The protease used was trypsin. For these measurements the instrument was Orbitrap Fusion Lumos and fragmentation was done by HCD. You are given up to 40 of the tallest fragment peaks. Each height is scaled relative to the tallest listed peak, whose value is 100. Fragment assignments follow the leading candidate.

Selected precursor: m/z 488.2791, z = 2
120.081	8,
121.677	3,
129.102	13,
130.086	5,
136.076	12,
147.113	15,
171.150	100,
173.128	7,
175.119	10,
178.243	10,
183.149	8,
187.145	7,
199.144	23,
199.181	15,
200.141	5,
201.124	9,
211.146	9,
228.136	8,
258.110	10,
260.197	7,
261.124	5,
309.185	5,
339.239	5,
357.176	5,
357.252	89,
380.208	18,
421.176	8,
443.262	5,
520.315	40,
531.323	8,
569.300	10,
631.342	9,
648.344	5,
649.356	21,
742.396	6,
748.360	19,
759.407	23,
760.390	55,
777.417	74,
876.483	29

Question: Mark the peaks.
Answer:
y1: 147.113
y2: 260.197
y3: 357.252
y4: 520.315
y5: 649.356
y6: 777.417
y7: 876.483
b2: 199.144
y1-H2O: 129.102
y1-NH3: 130.086
y3-H2O: 339.239
y5-H2O: 631.342
y6-H2O: 759.407
y6-NH3: 760.390
y6-H2O++: 380.208
a2: 171.150
internal-PL-CO: 183.149
internal-VQ-CO: 200.141
internal-PL: 211.146
internal-VQ: 228.136
internal-QE: 258.110
internal-YP: 261.124
internal-VQE: 357.176
Y immonium: 136.076

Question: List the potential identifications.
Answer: VVQEYPLK (confidence 99%)

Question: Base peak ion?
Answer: m/z 171.150, ion a2, the first 2 residues (VV), charge 1+, minus CO.

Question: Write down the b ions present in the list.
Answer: b2.